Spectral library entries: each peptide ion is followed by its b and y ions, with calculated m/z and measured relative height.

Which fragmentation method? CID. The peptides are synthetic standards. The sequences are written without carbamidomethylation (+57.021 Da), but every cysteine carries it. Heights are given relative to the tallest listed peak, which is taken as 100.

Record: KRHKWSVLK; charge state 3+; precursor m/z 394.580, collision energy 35
143.105 2 [b2 2+]
147.113 14 [y1]
180.136 1 [y3 2+]
211.635 4 [b3 2+]
223.652 1 [y4 2+]
260.197 4 [y2]
275.682 25 [b4 2+]
285.203 4 [b2]
316.692 24 [y5 2+]
359.265 5 [y3]
368.722 12 [b5 2+]
380.739 27 [y6 2+]
412.238 3 [b6 2+]
422.262 12 [b3]
446.297 21 [y4]
449.269 10 [y7 2+]
461.772 18 [b7 2+]
518.314 100 [b8 2+]
527.319 38 [y8 2+]
550.357 8 [b4]
632.377 14 [y5]
736.437 1 [b5]
760.472 1 [y6]
823.469 1 [b6]
897.531 1 [y7]
922.537 1 [b7]

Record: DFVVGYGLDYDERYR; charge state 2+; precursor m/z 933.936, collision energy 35
263.103 1 [b2]
338.182 2 [y2]
362.171 3 [b3]
461.239 1 [b4]
494.283 5 [y3]
508.725 1 [y7 2+]
518.261 2 [b5]
565.267 1 [y8 2+]
593.778 2 [y9 2+]
623.326 22 [y4]
675.310 3 [y10 2+]
681.324 3 [b6]
703.820 7 [y11 2+]
738.346 4 [b7]
738.353 4 [y5]
753.355 5 [y12 2+]
765.349 1 [b13 2+]
802.889 4 [y13 2+]
846.881 1 [b14 2+]
851.430 4 [b8]
876.423 100 [y14 2+]
901.416 41 [y6]
966.457 3 [b9]
1016.443 2 [y7]
1129.520 2 [b10]
1129.527 2 [y8]
1186.549 1 [y9]
1244.547 2 [b11]
1349.612 1 [y10]
1373.590 1 [b12]
1406.634 1 [y11]
1505.702 1 [y12]
1529.691 1 [b13]
1692.754 2 [b14]

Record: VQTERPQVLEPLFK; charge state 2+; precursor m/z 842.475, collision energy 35
294.181 11 [y2]
329.182 1 [b3]
407.265 2 [y3]
420.222 1 [b7 2+]
423.260 1 [y7 2+]
458.225 1 [b4]
469.756 1 [b8 2+]
487.289 1 [y8 2+]
504.318 49 [y4]
526.298 4 [b9 2+]
535.816 1 [y9 2+]
590.820 5 [b10 2+]
614.326 16 [b5]
633.361 4 [y5]
639.346 5 [b11 2+]
678.388 2 [y11 2+]
695.888 3 [b12 2+]
711.378 3 [b6]
728.912 6 [y12 2+]
746.445 5 [y6]
769.422 7 [b13 2+]
839.437 1 [b7]
845.513 1 [y7]
938.505 10 [b8]
973.572 1 [y8]
1051.589 19 [b9]
1070.625 8 [y9]
1180.632 100 [b10]
1226.726 2 [y10]
1277.685 1 [b11]
1355.768 1 [y11]
1390.769 20 [b12]
1456.816 2 [y12]
1537.837 9 [b13]
1584.874 1 [y13]

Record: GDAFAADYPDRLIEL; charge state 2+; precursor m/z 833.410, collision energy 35
244.093 1 [b3]
261.145 3 [y2]
374.229 2 [y3]
391.161 1 [b4]
462.198 3 [b5]
487.313 1 [y4]
533.235 4 [b6]
567.295 1 [y9 2+]
590.257 3 [b11 2+]
602.814 1 [y10 2+]
643.414 3 [y5]
646.799 20 [b12 2+]
648.262 7 [b7]
703.341 35 [b13 2+]
711.867 6 [y12 2+]
747.385 1 [y13 2+]
767.862 100 [b14 2+]
811.326 17 [b8]
855.493 31 [y7]
908.378 1 [b9]
1018.557 13 [y8]
1023.405 1 [b10]
1133.584 12 [y9]
1179.506 4 [b11]
1204.621 11 [y10]
1275.658 6 [y11]
1292.591 13 [b12]
1405.675 51 [b13]
1422.726 1 [y12]
1534.717 1 [b14]

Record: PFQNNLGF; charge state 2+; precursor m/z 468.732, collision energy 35
166.086 40 [y1]
223.108 57 [y2]
245.128 2 [b2]
336.192 37 [y3]
373.187 12 [b3]
450.235 64 [y4]
487.230 9 [b4]
564.278 9 [y5]
601.273 51 [b5]
692.336 2 [y6]
714.357 100 [b6]
771.378 80 [b7]
839.405 1 [y7]

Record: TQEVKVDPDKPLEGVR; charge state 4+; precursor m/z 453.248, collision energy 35
166.108 1 [y3 2+]
175.119 1 [y1]
230.114 17 [b2]
274.187 1 [y2]
293.663 1 [b5 2+]
305.175 1 [y8 3+]
331.209 3 [y3]
335.698 7 [y6 2+]
337.526 9 [y9 3+]
343.198 2 [b6 2+]
359.156 3 [b3]
375.868 2 [y10 3+]
380.868 1 [b10 3+]
399.745 5 [y7 2+]
400.711 22 [b7 2+]
408.891 1 [y11 3+]
413.219 1 [b11 3+]
457.259 1 [y8 2+]
458.225 1 [b4]
460.251 2 [y4]
484.612 21 [y13 3+]
493.928 1 [b13 3+]
505.785 94 [y9 2+]
527.626 100 [y14 3+]
563.299 8 [y10 2+]
570.312 12 [y15 3+]
570.798 12 [b10 2+]
573.336 1 [y5]
586.320 1 [b5]
612.833 4 [y11 2+]
670.388 9 [y6]
675.867 1 [b12 2+]
676.880 2 [y12 2+]
685.388 1 [b6]
726.414 1 [y13 2+]
740.388 1 [b13 2+]
768.899 1 [b14 2+]
798.483 1 [y7]
800.415 1 [b7]
818.433 1 [b15 2+]
897.468 1 [b8]
913.510 1 [y8]
1010.563 1 [y9]
1012.495 1 [b9]
1125.590 1 [y10]

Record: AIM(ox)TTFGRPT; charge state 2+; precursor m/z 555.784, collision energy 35
185.128 3 [b2]
217.118 39 [y2]
289.158 2 [y5 2+]
332.164 15 [b3]
339.682 1 [y6 2+]
373.219 10 [y3]
390.206 1 [y7 2+]
430.241 57 [y4]
433.212 8 [b4]
447.729 8 [b8 2+]
463.724 65 [y8 2+]
496.255 6 [b9 2+]
520.266 2 [y9 2+]
534.259 25 [b5]
577.309 93 [y5]
678.357 22 [y6]
681.328 13 [b6]
738.349 5 [b7]
779.405 43 [y7]
894.450 100 [b8]
926.440 18 [y8]
991.503 1 [b9]

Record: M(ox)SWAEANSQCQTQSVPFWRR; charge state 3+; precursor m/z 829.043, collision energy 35
235.075 1 [b2]
259.153 1 [y3 2+]
331.220 1 [y2]
332.688 1 [y4 2+]
381.214 23 [y5 2+]
421.154 24 [b3]
430.748 4 [y6 2+]
474.264 14 [y7 2+]
492.191 7 [b4]
517.299 4 [y3]
538.293 6 [y8 2+]
588.817 7 [y9 2+]
621.234 7 [b5]
652.847 3 [y10 2+]
664.368 2 [y4]
692.271 6 [b6]
732.862 17 [y11 2+]
761.421 4 [y5]
796.891 29 [y12 2+]
806.314 9 [b7]
840.407 23 [y13 2+]
860.489 1 [y6]
893.346 1 [b8]
897.429 48 [y14 2+]
932.947 79 [y15 2+]
947.521 1 [y7]
997.469 100 [y16 2+]
1021.404 1 [b9]
1075.580 1 [y8]
1156.005 2 [b19 2+]
1169.543 11 [y19 2+]
1176.627 2 [y9]
1181.435 2 [b10]
1304.686 1 [y10]
1309.494 1 [b11]
1410.541 1 [b12]
1538.600 1 [b13]
1625.632 1 [b14]
1724.700 2 [b15]
1968.822 1 [b17]

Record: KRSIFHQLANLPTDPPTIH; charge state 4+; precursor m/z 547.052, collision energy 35
156.077 2 [y1]
162.445 1 [b4 3+]
211.467 1 [b5 3+]
234.134 1 [y4 2+]
243.163 1 [b4 2+]
257.154 1 [b6 3+]
269.161 1 [y2]
282.661 10 [y5 2+]
285.203 1 [b2]
337.535 1 [b8 3+]
340.174 2 [y6 2+]
361.214 1 [b9 3+]
370.208 1 [y3]
372.235 1 [b3]
385.227 5 [b6 2+]
399.228 3 [b10 3+]
436.923 9 [b11 3+]
439.224 8 [y8 2+]
449.256 7 [b7 2+]
467.261 9 [y4]
469.274 5 [b12 3+]
485.319 1 [b4]
495.766 1 [y9 2+]
502.956 11 [b13 3+]
505.798 4 [b8 2+]
518.607 2 [y14 3+]
541.298 1 [b14 3+]
541.317 1 [b9 2+]
552.788 1 [y10 2+]
564.314 44 [y5]
567.630 6 [y15 3+]
573.649 3 [b15 3+]
588.306 1 [y11 2+]
598.338 29 [b10 2+]
606.000 1 [b16 3+]
632.388 1 [b5]
634.335 2 [y17 3+]
639.683 1 [b17 3+]
644.848 1 [y12 2+]
654.880 100 [b11 2+]
677.378 1 [b18 3+]
679.341 3 [y6]
686.369 2 [y18 3+]
703.407 1 [b12 2+]
708.878 1 [y13 2+]
753.931 4 [b13 2+]
769.447 1 [b6]
777.407 1 [y14 2+]
780.389 2 [y7]
811.444 7 [b14 2+]
850.941 1 [y15 2+]
877.441 2 [y8]
897.505 1 [b7]
907.483 1 [y16 2+]
908.497 1 [b16 2+]
950.999 1 [y17 2+]
990.525 1 [y9]
1010.589 1 [b8]
1015.563 1 [b18 2+]
1081.626 1 [b9]
1104.568 1 [y10]
1195.669 1 [b10]
1308.754 1 [b11]

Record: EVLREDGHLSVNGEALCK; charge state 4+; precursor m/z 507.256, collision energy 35
147.113 1 [y1]
229.118 1 [b2]
246.136 4 [y4 2+]
307.143 3 [y2]
310.657 1 [y5 2+]
314.177 1 [b5 2+]
339.168 2 [y6 2+]
342.202 1 [b3]
350.517 1 [b9 3+]
396.189 2 [y7 2+]
400.201 2 [b7 2+]
409.877 1 [y11 3+]
412.551 1 [b11 3+]
420.228 14 [y3]
445.724 2 [y8 2+]
450.565 5 [b12 3+]
467.226 1 [y13 3+]
468.730 3 [b8 2+]
489.240 11 [y9 2+]
491.265 22 [y4]
498.303 100 [b4]
536.266 4 [b15 3+]
562.274 1 [y15 3+]
568.788 2 [b10 2+]
573.960 3 [b16 3+]
614.311 8 [y11 2+]
618.323 3 [b11 2+]
620.307 2 [y5]
627.304 5 [b17 3+]
627.346 5 [b5]
675.344 8 [b12 2+]
677.329 2 [y6]
700.335 1 [y13 2+]
703.855 3 [b13 2+]
742.373 3 [b6]
768.376 5 [b14 2+]
791.372 1 [y7]
799.394 1 [b7]
803.895 2 [b15 2+]
842.907 1 [y15 2+]
890.440 1 [y8]
899.449 1 [y16 2+]
936.453 1 [b8]
940.452 1 [b17 2+]
1049.537 1 [b9]
1284.636 1 [y12]

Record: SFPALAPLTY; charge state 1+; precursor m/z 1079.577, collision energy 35
396.213 1 [y3]
403.198 1 [b4]
493.266 100 [y4]
516.282 4 [b5]
564.303 27 [y5]
587.319 38 [b6]
677.387 8 [y6]
684.372 2 [b7]
748.424 1 [y7]
797.456 14 [b8]
845.477 73 [y8]
898.503 51 [b9]
992.545 1 [y9]

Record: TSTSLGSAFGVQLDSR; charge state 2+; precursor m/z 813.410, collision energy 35
262.151 10 [y2]
290.135 1 [b3]
377.167 10 [b4]
377.178 10 [y3]
461.243 1 [y8 2+]
490.251 21 [b5]
490.262 21 [y4]
547.272 2 [b6]
568.788 2 [y11 2+]
618.321 64 [y5]
625.330 3 [y12 2+]
634.304 5 [b7]
705.341 11 [b8]
717.389 16 [y6]
719.370 17 [y14 2+]
762.886 1 [y15 2+]
774.410 82 [y7]
852.410 12 [b9]
909.431 4 [b10]
921.479 93 [y8]
992.516 31 [y9]
1008.500 19 [b11]
1079.548 25 [y10]
1136.558 100 [b12]
1136.569 100 [y11]
1249.642 18 [b13]
1249.654 18 [y12]
1336.686 4 [y13]
1364.669 14 [b14]
1437.733 1 [y14]
1451.701 2 [b15]

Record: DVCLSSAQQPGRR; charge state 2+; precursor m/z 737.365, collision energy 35
215.103 1 [b2]
331.220 1 [y2]
371.209 1 [y6 2+]
375.133 4 [b3]
388.242 1 [y3]
450.244 1 [y8 2+]
485.294 4 [y4]
488.217 2 [b4]
493.760 2 [y9 2+]
550.302 3 [y10 2+]
575.249 1 [b5]
613.353 2 [y5]
630.317 5 [y11 2+]
650.309 1 [b12 2+]
662.281 1 [b6]
679.852 100 [y12 2+]
741.411 1 [y6]
812.449 1 [y7]
861.377 1 [b8]
899.481 1 [y8]
986.513 1 [y9]
989.436 2 [b9]
1086.488 1 [b10]
1099.597 1 [y10]
1143.510 1 [b11]
1299.611 5 [b12]

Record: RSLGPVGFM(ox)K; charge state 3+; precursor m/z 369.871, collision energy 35
147.113 1 [y1]
179.116 1 [b3 2+]
207.627 3 [b4 2+]
221.112 2 [y3 2+]
244.140 1 [b2]
249.623 15 [y4 2+]
256.153 69 [b5 2+]
294.148 3 [y2]
299.157 1 [y5 2+]
305.687 75 [b6 2+]
334.198 21 [b7 2+]
347.683 24 [y6 2+]
357.224 3 [b3]
376.194 2 [y7 2+]
407.732 2 [b8 2+]
414.246 42 [b4]
432.736 1 [y8 2+]
441.217 12 [y3]
476.252 1 [y9 2+]
481.250 4 [b9 2+]
498.238 100 [y4]
511.299 2 [b5]
597.307 12 [y5]
610.367 6 [b6]
667.389 1 [b7]
694.359 1 [y6]
751.381 1 [y7]
814.457 1 [b8]